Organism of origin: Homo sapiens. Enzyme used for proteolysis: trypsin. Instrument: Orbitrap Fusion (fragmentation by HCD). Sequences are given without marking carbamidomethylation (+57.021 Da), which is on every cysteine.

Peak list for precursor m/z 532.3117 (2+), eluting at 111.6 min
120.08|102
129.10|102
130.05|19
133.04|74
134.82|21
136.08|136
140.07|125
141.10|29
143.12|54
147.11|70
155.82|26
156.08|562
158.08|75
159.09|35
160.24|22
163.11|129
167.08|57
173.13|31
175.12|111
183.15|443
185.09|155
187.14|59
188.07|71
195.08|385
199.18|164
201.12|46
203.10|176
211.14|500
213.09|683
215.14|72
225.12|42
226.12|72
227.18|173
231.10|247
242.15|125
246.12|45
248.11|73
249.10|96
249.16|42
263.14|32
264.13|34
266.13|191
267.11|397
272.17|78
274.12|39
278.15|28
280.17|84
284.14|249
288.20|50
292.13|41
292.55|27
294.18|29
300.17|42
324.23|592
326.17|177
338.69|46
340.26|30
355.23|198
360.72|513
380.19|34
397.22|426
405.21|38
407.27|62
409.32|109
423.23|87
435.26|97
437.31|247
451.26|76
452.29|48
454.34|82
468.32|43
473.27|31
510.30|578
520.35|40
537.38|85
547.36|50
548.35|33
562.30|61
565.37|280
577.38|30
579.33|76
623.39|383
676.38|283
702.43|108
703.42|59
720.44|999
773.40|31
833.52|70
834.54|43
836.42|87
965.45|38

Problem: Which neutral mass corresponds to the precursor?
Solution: Using (m/z − 1.00728) × 2, the mass is 1062.609 Da.

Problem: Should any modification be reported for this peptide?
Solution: No reportable modification.

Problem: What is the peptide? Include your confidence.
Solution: ETLPLLLQH (99%)

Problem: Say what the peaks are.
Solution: y6 (720.44), b2-H2O (213.09), int LPL (324.23), y4 (510.30), y1 (156.08), y6++ (360.72), int LP (211.14), int LP-CO (183.15), y3 (397.22), y2-NH3 (267.11), y5 (623.39), int PLLLQ (565.37), y2 (284.14), b2 (231.10), int LPLL (437.31), int LLQ (355.23), y2-H2O (266.13), b3-H2O (326.17), a2 (203.10), int LL (227.18), int LL-CO (199.18), int LQ (242.15), b4-H2O (423.23), int TL (215.14), y7 (833.52), int TL-CO (187.14), y6-NH3 (703.42), int LLLQ (468.32), y3-NH3 (380.19), int LLL (340.26)

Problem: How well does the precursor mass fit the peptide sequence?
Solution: The theoretical value, m/z 532.3109, yields a relative error of +1.4 ppm.

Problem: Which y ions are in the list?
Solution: y1, y2, y3, y4, y5, y6 and y7.